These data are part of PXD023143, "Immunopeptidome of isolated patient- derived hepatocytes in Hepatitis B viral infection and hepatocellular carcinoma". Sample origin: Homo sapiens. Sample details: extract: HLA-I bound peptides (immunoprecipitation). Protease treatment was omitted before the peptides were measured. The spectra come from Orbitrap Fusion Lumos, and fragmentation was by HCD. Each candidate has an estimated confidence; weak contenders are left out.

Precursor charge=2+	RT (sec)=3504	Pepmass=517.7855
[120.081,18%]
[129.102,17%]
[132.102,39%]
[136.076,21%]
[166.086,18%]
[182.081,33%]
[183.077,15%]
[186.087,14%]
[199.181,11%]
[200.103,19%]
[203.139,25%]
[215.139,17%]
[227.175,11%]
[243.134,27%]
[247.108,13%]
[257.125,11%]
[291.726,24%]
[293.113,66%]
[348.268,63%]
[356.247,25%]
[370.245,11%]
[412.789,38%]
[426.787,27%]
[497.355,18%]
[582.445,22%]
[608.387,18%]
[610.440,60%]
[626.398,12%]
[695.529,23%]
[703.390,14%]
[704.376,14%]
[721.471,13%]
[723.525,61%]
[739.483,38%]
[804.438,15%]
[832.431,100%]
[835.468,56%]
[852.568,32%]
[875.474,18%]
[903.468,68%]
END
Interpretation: AQFRVTEAL
P(correct): 99%
Modified residues: none; Formula: C46H75N13O14; Monoisotopic mass: 1033.5556 Da; Mass error: +0.8 ppm; Cleavages seen: 4 of 8; Species: Homo sapiens; Observed mass: 1033.556 Da
Marked peaks: y1 +L (132.102), y2 +A (203.139), y7 (835.468), b2 +AQ (200.103), b6 (703.390), b7 +E (832.431), b8 +A (903.468), b2-NH3 (183.077), b4-H2O²⁺ (243.134), a7 (804.438), a8 (875.474), imm(F) (120.081)
Likely co-fragmented peptide: RVKLILEY, 2+, precursor 517.32. Ions: y1 (182.081), b4 (497.355), b5 (610.440), b6 (723.525), b7 (852.568)